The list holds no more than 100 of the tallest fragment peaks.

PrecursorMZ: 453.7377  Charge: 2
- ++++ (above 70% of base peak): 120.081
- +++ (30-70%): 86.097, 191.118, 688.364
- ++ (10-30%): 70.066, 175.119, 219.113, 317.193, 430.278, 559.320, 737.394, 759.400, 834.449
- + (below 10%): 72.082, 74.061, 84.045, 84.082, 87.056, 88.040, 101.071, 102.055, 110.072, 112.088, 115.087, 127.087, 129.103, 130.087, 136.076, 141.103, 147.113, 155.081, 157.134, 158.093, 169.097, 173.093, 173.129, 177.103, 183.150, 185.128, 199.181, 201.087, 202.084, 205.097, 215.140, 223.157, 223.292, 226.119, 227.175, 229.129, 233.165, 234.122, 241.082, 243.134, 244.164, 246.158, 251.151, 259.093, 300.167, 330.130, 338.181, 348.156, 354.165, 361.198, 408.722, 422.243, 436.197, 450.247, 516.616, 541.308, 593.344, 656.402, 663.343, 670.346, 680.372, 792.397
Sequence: FAEELAAR
Confidence: almost certain, 99%
Monoisotopic mass: 905.4607 Da
Precursor mass error: +0.2 ppm
Explained intensity: 69%
Cleavages seen: 7 of 7
Organism: Sordaria macrospora
Measured neutral mass: 905.461 Da
Marked peaks: 84.05 imm. E-H2O | 86.10 imm. L/I | 102.06 imm. E | 112.09 imm. R-NH3 | 120.08 imm. F | 157.13 internal LA-CO | 158.09 y1-NH3 | 173.09 internal AE-CO | 175.12 y1 | 185.13 internal LA | 191.12 a2 | 201.09 internal AE | 215.14 internal EL-CO | 219.11 b2 | 229.13 y2-NH3 | 241.08 internal EE-H2O | 243.13 internal EL | 246.16 y2 | 259.09 internal EE | 300.17 y3-NH3 | 317.19 y3 | 330.13 internal AEE | 348.16 b3 | 430.28 y4 | 541.31 y5-H2O | 559.32 y5 | 688.36 y6 | 759.40 y7

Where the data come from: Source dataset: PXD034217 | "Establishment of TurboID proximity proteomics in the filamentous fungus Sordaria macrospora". The analysed material came from Sordaria macrospora. Proteins were subjected to digestion with trypsin. The mass spectrometer was Q Exactive HF. The software merged each recognised isotope cluster into one peak at charge 1.